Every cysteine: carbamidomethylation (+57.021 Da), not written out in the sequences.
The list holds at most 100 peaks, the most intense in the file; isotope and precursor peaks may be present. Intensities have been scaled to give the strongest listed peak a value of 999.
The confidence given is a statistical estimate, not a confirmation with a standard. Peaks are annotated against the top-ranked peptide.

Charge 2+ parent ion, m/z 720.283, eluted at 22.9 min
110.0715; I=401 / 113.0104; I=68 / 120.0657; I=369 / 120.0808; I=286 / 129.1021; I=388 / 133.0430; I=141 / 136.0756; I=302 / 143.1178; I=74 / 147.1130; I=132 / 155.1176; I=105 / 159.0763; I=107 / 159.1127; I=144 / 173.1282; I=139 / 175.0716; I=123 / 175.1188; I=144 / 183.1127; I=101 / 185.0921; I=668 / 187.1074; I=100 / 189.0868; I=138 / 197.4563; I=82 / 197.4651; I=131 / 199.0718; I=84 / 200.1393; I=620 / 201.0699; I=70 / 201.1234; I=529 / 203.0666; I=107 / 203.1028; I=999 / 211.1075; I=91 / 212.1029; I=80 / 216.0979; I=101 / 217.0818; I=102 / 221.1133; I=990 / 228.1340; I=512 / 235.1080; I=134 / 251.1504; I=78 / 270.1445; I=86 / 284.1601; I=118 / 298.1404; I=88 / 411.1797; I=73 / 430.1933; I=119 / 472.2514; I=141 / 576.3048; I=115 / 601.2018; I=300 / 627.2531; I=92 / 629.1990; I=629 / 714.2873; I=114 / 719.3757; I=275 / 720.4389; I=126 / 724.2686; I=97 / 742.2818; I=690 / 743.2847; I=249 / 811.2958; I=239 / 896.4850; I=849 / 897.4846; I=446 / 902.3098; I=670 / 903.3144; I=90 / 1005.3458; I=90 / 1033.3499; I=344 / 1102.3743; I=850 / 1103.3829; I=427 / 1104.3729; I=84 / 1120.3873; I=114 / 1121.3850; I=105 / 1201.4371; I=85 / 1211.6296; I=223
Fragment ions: 120.0657 is y1; 221.1133 is y2; 203.0666 is b2; 629.1990 is b5; 742.2818 is b6; 902.3098 is b7; 1033.3499 is b8; 1120.3873 is b9; 203.1028 is y2-H2O; 724.2686 is b6-H2O; 1102.3743 is b9-H2O; 1201.4371 is b10-H2O; 175.0716 is a2; 601.2018 is a5; 714.2873 is a6; 159.1127 is int(SV-CO); 173.1282 is int(VT-CO); 183.1127 is int(VT-H2O); 187.1074 is int(SV); 189.0868 is int(SE-CO); 199.0718 is int(SE-H2O); 201.1234 is int(VT); 217.0818 is int(SE); 251.1504 is int(HL); 411.1797 is int(CHL); 110.0715 is imm. H; 133.0430 is imm. C(cam); 743.2847 is b6 M+1; 903.3144 is b7 M+1; 1103.3829 is b9-H2O M+1; 1121.3850 is b9 M+1
Candidates:
  DSECHLCMSVTT, very strong
Mods: only the fixed ones
Molecular formula: C55H90N16O23S3
Matched intensity: 57%
Bonds covered: 8 of 11
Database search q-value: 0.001
Measured neutral mass: 1438.551 Da

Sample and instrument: Origin (species): Homo sapiens. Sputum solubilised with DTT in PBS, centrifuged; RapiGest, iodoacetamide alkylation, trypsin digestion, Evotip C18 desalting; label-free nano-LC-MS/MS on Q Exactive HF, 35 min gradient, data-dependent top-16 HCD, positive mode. Sample conditions: material: sputum. Protease: trypsin. Recorded on Q Exactive HF.